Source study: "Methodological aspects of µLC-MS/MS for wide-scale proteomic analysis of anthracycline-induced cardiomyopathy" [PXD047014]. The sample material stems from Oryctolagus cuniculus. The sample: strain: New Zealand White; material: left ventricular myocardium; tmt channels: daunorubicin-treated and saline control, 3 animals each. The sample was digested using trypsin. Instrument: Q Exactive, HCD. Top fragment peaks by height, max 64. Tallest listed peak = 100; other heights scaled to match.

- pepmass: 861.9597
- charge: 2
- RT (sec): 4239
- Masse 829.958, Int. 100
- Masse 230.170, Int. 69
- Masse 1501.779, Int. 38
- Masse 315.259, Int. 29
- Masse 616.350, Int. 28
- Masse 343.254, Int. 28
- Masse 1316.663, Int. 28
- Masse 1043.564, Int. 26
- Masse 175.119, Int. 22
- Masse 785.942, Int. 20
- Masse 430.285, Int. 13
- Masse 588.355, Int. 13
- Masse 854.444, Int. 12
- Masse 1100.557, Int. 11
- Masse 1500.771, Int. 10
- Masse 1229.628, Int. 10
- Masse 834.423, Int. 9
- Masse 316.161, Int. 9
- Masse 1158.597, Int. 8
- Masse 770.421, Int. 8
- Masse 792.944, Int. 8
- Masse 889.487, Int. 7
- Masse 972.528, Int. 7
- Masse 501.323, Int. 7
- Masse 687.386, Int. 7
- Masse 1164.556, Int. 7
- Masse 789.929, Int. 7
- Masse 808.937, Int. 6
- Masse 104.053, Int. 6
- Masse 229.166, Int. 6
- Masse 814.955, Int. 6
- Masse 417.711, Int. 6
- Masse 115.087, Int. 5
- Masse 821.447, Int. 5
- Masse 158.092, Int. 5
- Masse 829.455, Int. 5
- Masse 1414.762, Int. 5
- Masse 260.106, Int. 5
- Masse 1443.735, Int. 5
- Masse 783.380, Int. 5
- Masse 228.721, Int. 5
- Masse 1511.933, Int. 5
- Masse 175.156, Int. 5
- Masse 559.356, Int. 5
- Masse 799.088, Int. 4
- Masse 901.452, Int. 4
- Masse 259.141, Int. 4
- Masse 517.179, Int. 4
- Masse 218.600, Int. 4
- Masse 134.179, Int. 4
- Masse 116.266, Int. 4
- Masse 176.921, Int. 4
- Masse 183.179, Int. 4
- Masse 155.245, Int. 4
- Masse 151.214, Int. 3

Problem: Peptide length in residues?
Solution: Its length is 14 residues.

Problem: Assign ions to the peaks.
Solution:
- y1, 175.119
- y5, 559.356
- y8, 889.487
- b1, 343.254
- b2, 430.285
- b3, 501.323
- b4, 616.350
- b5, 687.386
- b6, 834.423
- b9, 1164.556
- y1-NH3, 158.092
- y2-NH3, 259.141
- y3-NH3, 316.161
- y9-CH4SO, 972.528
- y10-CH4SO, 1043.564
- y11-CH4SO, 1158.597
- y12-CH4SO, 1229.628
- y13-CH4SO, 1316.663
- b6-CH4SO, 770.421
- b9-CH4SO, 1100.557
- a1, 315.259
- a4, 588.355
- p-CH4SO^2, 829.958
- imm. M, 104.053
- cleaved tag, 230.170

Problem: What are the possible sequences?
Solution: (tmt)-ISADAM(ox)MQALLGTR
Confidence: almost certain
Alternatives: none found